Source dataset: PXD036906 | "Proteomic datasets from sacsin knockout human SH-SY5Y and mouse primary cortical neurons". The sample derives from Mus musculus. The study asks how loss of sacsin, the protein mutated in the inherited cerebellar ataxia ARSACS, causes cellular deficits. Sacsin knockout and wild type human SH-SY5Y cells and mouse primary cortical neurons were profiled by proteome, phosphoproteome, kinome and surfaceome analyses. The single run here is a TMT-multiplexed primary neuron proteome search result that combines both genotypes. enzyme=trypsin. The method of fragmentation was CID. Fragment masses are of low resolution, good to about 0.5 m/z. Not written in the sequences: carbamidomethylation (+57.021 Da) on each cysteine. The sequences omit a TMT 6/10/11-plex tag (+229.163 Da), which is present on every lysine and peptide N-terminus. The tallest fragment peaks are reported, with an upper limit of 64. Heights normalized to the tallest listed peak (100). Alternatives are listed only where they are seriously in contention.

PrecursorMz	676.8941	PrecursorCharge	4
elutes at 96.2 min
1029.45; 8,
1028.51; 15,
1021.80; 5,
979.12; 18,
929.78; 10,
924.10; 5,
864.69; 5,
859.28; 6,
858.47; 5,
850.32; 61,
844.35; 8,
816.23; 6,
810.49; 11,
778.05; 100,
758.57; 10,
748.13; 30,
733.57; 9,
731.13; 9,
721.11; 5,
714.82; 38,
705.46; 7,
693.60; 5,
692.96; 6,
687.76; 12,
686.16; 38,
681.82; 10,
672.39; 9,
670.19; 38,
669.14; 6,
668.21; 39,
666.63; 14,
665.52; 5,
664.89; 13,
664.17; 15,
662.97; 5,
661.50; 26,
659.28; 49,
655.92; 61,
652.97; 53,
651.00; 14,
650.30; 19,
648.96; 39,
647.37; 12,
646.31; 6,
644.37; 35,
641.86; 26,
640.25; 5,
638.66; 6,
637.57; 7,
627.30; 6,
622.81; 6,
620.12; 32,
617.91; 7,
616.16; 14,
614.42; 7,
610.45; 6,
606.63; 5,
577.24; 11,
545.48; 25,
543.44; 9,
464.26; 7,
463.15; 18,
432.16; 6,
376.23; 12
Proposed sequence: FIHTKPNRFEEVVWSK - firm
Modifications: only the fixed ones | Protein match: Neuroligin-2 (Nlgn2, Q69ZK9) | Precursor neutral mass: 2703.547 Da
Matched peaks:
y1	376.23
y2	463.15
y2 M+1	464.26
b5(2+)	543.44
b11(3+)	620.12
y3 or b7(2+)	648.96
b12(3+)	652.97
parent-18(4+)	672.39
b13(3+)	686.16
y4-17	731.13
y4	748.13
y11(2+)	810.49
b10(2+)	864.69
b11(2+)	929.78
b12(2+)	979.12
b13(2+)	1028.51